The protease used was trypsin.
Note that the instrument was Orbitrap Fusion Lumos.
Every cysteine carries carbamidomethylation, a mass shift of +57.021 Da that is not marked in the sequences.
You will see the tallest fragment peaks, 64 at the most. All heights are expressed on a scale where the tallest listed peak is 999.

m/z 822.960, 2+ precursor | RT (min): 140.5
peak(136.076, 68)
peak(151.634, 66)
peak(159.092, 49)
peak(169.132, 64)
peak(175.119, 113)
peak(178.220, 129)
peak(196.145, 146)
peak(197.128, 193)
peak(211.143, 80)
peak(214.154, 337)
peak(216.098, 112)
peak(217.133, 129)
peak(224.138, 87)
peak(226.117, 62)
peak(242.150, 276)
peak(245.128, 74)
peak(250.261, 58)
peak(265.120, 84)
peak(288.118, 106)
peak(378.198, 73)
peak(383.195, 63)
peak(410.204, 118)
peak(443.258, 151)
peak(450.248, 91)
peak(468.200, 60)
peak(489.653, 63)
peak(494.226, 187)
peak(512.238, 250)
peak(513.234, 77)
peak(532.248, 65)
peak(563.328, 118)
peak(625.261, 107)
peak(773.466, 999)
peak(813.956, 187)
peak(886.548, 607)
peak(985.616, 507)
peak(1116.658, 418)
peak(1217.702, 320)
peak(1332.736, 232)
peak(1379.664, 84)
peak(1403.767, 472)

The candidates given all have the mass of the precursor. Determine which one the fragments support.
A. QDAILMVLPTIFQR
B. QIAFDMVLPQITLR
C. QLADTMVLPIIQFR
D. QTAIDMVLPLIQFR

The peptide is QLADTMVLPIIQFR (C). b and y ions matched: 4 for A, 4 for B, 11 for C and 7 for D.

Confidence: firm
Assigned peaks: 175.119 y1 | 211.143 LP internal | 214.154 a2 | 224.138 b2-H2O | 242.150 b2 | 288.118 ADT internal | 410.204 b4-H2O | 450.248 y3 | 512.238 b5-NH3 | 563.328 y4 | 773.466 y6 | 813.956 precursor-H2O²⁺ | 886.548 y7 | 985.616 y8 | 1116.658 y9 | 1217.702 y10 | 1332.736 y11 | 1403.767 y12